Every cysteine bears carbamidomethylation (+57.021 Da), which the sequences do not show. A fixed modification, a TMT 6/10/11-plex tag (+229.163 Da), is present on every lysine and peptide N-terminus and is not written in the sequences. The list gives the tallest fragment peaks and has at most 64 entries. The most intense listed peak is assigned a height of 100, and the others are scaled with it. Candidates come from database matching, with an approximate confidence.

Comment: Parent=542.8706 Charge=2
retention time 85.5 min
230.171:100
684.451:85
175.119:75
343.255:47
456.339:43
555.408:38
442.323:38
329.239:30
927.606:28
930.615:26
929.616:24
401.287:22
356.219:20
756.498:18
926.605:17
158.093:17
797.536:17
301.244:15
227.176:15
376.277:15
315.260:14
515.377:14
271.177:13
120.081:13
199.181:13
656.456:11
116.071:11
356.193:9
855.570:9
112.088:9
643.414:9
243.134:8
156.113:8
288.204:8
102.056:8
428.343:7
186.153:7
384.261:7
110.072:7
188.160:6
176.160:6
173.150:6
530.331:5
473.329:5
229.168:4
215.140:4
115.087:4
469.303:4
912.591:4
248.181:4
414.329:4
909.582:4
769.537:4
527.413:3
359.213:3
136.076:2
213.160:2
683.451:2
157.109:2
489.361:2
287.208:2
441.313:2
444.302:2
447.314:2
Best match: VLLELLR [probable]
Modifications: only the fixed ones
Calculated mass: 1083.7219 Da
Precursor error: +4.4 ppm
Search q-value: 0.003
Interpreted peaks:
- 102.056: imm(E)
- 112.088: imm(R-NH3)
- 157.109: y1-H2O
- 158.093: y1-NH3
- 175.119: y1
- 199.181: int. LL-CO
- 215.140: int. LE-CO
- 227.176: int. LL
- 230.171: intact tag
- 243.134: int. LE
- 271.177: y2-NH3
- 288.204: y2
- 301.244: a1
- 329.239: b1
- 356.219: int. LLE
- 384.261: y3-NH3
- 401.287: y3
- 414.329: a2
- 442.323: b2
- 469.303: int. LLEL
- 527.413: a3
- 530.331: y4
- 555.408: b3
- 643.414: y5
- 656.456: a4
- 684.451: b4
- 756.498: y6
- 769.537: a5
- 797.536: b5

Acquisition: organism=Mus musculus. Recorded for this sample: material: skeletal muscle. The digestion used trypsin. Data were collected on Q Exactive HF.